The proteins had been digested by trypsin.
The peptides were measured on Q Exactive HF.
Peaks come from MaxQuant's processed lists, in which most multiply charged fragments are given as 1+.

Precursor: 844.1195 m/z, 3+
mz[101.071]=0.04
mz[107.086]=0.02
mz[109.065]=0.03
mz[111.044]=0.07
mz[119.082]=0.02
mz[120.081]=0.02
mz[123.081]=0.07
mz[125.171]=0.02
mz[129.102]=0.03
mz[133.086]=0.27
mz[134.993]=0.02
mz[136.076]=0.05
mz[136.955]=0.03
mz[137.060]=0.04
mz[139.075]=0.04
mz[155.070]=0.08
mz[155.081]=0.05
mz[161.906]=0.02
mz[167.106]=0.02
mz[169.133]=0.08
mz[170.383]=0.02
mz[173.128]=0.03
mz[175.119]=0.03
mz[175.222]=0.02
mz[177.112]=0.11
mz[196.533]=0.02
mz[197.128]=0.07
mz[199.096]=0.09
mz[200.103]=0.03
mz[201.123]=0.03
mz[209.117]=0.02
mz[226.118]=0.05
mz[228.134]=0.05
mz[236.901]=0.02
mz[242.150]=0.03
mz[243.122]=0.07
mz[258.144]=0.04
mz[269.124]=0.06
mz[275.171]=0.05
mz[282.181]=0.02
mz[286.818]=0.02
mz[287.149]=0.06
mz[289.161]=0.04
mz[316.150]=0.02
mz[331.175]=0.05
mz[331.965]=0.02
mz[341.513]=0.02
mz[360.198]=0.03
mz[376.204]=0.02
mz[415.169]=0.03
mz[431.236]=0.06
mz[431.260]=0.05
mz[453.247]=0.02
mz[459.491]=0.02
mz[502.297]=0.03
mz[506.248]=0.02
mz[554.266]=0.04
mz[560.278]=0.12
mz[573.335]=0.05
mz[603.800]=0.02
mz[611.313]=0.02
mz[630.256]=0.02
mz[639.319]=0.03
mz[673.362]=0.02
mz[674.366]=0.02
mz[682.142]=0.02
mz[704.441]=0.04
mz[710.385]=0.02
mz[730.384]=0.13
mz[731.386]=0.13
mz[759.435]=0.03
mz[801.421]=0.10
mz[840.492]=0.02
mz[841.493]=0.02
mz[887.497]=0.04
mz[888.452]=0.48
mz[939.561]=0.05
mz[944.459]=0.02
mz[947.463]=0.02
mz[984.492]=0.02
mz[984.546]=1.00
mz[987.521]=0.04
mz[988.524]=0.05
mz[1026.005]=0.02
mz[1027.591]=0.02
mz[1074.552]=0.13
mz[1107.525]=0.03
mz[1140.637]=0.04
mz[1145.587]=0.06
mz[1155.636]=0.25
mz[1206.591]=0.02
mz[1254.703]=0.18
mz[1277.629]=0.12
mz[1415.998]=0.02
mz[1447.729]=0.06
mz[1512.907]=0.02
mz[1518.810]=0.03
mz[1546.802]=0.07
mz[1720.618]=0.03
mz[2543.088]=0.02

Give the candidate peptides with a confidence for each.
C[Carbamidomethyl]LNGLRETYVALGVPGASVAAGVQK
Confidence: firm

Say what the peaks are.
Q immonium 101.07
y1-H2O 129.10
Y immonium 136.08
internal-AAG 200.10
internal-PGA 226.12
internal-AGV 228.13
internal-ALG 242.15
y2-NH3 258.14
y2 275.17
y4 431.26
y5 502.30
b9²⁺ 554.27
y6 573.34
b10²⁺ 603.80
b11²⁺ 639.32
y8 759.44
y10 887.50
b8 944.46
y11 984.55
b9 1107.53
y13 1140.64
b10 1206.59
b11 1277.63
b13 1447.73
a14 1518.81
b14 1546.80

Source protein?
C-phycocyanin beta subunit (cpcB, Q54714), residues 109 to 133.

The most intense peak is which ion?
The m/z 984.546 peak is y11, meaning the last 11 residues (PGASVAAGVQK), charge 1+.

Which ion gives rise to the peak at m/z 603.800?
m/z 603.800 is identified as b10²⁺, representing the first 10 residues (CLNGLRETYV), charge 2+.